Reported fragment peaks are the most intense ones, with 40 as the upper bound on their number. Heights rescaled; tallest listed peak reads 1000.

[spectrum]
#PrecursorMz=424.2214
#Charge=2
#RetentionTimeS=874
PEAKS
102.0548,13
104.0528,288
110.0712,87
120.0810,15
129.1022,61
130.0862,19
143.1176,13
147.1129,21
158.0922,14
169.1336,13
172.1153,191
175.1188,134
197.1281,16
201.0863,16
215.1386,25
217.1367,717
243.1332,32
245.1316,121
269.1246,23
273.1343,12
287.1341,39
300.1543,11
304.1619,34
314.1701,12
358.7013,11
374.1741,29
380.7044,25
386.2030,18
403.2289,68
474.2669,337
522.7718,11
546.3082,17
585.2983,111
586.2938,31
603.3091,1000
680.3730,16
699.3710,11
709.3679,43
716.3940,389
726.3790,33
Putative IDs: {"MLEAVER": "firm, 99%"}
Error: +1.5 ppm | Bond coverage: 6 of 6 | Taxon: Akkermansia muciniphila | Measured neutral mass: 846.428 Da
Marked peaks: 175.12 = y_1 +R | 304.16 = y_2 +E | 403.23 = y_3 +V | 474.27 = y_4 +A | 603.31 = y_5 +E | 716.39 = y_6 +L | 358.70 = y_6^2 | 245.13 = b_2 +ML | 374.17 = b_3 +E | 158.09 = y_1-NH3 | 287.13 = y_2-NH3 | 386.20 = y_3-NH3 | 585.30 = y_5-H2O | 699.37 = y_6-NH3 | 217.14 = a_2 | 201.09 = internal EA | 215.14 = internal LE-CO | 243.13 = internal LE | 300.15 = internal EAV | 314.17 = internal LEA | 102.05 = Imm-E | 104.05 = Imm-M

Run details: The origin of the sample is Akkermansia muciniphila ATCC BAA-835. Conditions of this sample: strain: MucT (ATCC BAA-835); material: cells; medium: basal medium; treatment: vehicle control; time: 12 h. The digesting enzyme was trypsin. Spectra were acquired by HCD fragmentation; the instrument was Orbitrap Exploris 480.